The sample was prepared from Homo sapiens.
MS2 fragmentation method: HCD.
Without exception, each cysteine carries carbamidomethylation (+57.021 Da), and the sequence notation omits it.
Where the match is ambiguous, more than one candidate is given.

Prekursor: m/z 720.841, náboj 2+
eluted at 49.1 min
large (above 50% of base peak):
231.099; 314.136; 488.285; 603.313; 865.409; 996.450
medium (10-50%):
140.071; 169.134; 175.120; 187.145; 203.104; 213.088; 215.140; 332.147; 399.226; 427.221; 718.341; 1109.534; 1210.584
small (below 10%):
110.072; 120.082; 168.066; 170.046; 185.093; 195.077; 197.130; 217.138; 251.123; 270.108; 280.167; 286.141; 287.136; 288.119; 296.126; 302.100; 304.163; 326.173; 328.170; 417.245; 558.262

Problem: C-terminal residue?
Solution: The residue is arginine (R).

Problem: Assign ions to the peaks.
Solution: 175.120 (y1) | 304.163 (y2) | 417.245 (y3) | 488.285 (y4) | 603.313 (y5) | 718.341 (y6) | 865.409 (y7) | 996.450 (y8) | 1109.534 (y9) | 1210.584 (y10) | 231.099 (b2) | 332.147 (b3) | 287.136 (y2-NH3) | 213.088 (b2-H2O) | 314.136 (b3-H2O) | 427.221 (b4-H2O) | 558.262 (b5-H2O) | 203.104 (a2) | 187.145 (internal TI-CO) | 197.130 (internal TI-H2O) | 215.140 (internal TI) | 302.100 (internal DDA) | 120.082 (imm. F)

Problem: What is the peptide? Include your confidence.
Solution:
* TETIMFDDAIER (near certain, 99%)